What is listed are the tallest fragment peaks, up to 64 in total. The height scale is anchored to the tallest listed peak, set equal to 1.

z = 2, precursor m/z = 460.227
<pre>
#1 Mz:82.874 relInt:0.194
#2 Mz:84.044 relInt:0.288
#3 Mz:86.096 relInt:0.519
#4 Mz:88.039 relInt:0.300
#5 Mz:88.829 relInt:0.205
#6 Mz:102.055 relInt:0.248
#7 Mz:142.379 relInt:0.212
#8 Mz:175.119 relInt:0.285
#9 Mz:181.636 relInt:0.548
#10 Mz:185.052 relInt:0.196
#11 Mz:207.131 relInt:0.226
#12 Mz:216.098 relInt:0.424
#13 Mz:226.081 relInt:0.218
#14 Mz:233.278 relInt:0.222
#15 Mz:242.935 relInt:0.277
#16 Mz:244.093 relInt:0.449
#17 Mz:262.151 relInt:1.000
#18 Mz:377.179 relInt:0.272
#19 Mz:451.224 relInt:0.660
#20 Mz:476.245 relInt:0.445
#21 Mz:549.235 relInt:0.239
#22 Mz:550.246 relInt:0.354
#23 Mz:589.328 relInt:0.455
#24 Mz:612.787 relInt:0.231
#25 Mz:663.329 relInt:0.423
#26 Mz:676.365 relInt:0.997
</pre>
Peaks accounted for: y(1)+ (175.119) | y(2)+ (262.151) | y(3)+ (377.179) | y(4)+ (476.245) | y(5)+ (589.328) | y(6)+ (676.365) | b(2)+ (244.093) | b(2)-H2O+ (226.081) | a(2)+ (216.098) | parent-H2O++ (451.224) | imm(E-H2O) (84.044) | imm(L/I) (86.096) | imm(D) (88.039) | imm(E) (102.055)
Plausible peptides: {"NESIVDSR": 0.99}
Mods: none
Bonds covered: 6 of 7
Measured neutral mass: 918.439 Da

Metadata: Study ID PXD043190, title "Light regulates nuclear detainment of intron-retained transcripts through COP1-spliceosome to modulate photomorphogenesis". The sample originates from Arabidopsis thaliana. Peptides were generated by digestion with trypsin. Instrument: Orbitrap Fusion; fragmentation: HCD.